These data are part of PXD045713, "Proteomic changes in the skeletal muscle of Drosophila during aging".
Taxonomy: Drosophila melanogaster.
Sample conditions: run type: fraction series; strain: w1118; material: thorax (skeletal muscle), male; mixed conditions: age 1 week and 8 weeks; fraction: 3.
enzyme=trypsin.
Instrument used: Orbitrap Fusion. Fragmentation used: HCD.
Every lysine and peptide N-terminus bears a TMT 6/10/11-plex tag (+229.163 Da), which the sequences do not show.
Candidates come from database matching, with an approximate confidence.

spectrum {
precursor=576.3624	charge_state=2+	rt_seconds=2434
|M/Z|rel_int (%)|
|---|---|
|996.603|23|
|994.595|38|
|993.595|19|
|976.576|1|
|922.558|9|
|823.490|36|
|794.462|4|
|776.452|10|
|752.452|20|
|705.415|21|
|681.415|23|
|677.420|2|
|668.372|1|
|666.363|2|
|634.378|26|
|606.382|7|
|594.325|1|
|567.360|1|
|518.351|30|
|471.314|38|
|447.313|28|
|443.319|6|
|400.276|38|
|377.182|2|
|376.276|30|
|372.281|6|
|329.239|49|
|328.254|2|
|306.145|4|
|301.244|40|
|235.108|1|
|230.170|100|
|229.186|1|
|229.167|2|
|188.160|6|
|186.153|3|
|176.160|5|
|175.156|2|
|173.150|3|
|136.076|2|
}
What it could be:
* VAAYAAK [secure, 99%]
Elemental formula: C48[13C]8H92N10[15N]2O13
Monoisotopic mass: 1150.7116 Da
Share of listed intensity explained: 81%
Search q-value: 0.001
Protein match: Probable elongation factor 1-beta (eEF1beta, O96827)
Species: Drosophila melanogaster
Observed mass: 1150.710 Da
Order not fixed by the main ion series: none
Annotated peaks: 230.170: intact tag | 329.239: b1 | 301.244: a1 | 471.314: b3 | 400.276: b2 | 823.490: y6 | 376.276: y1 | 518.351: y3 | 447.313: y2 | 634.378: b4 | 681.415: y4 | 705.415: b5 | 752.452: y5 | 776.452: b6 | 606.382: a4 | 372.281: a2 | 443.319: a3 | 306.145: internal-AAY | 377.182: internal-AAYA | 136.076: Y immonium | 677.420: a5 | 567.360: p-H2O 2+ | 235.108: internal-AY